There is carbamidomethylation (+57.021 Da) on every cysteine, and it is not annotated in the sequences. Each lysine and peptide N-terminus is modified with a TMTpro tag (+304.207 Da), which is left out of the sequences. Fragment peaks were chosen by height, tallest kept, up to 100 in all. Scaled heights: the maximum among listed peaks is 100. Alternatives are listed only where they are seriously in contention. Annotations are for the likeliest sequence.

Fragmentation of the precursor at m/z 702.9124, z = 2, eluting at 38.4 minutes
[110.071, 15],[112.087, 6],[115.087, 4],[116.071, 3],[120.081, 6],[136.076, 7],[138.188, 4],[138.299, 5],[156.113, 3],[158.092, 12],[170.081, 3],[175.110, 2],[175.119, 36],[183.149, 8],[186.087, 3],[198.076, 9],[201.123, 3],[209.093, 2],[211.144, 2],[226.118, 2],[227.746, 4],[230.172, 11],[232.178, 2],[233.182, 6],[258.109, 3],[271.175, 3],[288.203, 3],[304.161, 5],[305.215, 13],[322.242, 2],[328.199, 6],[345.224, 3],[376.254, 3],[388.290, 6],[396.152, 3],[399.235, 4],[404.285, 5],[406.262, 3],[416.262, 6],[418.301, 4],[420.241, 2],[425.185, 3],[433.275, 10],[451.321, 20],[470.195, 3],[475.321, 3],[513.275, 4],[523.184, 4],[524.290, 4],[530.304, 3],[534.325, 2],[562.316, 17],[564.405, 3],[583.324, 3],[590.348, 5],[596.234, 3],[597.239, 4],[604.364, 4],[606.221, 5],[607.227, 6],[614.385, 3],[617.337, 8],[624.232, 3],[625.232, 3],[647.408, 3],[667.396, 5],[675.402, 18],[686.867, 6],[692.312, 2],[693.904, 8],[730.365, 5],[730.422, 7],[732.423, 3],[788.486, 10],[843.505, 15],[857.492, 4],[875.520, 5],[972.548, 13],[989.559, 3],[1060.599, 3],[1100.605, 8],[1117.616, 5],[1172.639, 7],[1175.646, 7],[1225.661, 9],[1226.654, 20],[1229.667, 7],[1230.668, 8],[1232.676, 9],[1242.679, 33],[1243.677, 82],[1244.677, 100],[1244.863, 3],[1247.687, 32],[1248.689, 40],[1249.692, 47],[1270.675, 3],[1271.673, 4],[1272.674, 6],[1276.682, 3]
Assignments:
175.119 y1
288.203 y2
345.224 y3
416.262 y4
530.304 y5
617.337 y6
730.422 y7
843.505 y8
972.548 y9
433.275 b1
562.316 b2
675.402 b3
788.486 b4
875.520 b5
989.559 b6
1060.599 b7
1117.616 b8
158.092 y1-NH3
271.175 y2-NH3
328.199 y3-NH3
399.235 y4-NH3
513.275 y5-NH3
534.325 a2
647.408 a3
693.904 precursor-H2O(2+)
112.087 Imm-R-NH3
305.215 cleaved tag
Top candidate: QEILSNAGLR
Posterior probability: 0.99
Monoisotopic mass: 1403.8057 Da
Mass error: +3.2 ppm
Matched intensity: 25%
Cleavages seen: 9 of 9
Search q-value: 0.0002
Protein: Probable bifunctional dTTP/UTP pyrophosphatase/methyltransferase protein (ASMTL, O95671)
Neutral mass: 1403.810 Da
Order taken from the database: none

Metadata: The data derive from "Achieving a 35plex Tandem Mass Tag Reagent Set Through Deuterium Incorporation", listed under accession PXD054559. The biological material was derived from Homo sapiens. Experimental condition: material: cells. Proteins were cut into peptides with trypsin. Peptide fragmentation: HCD.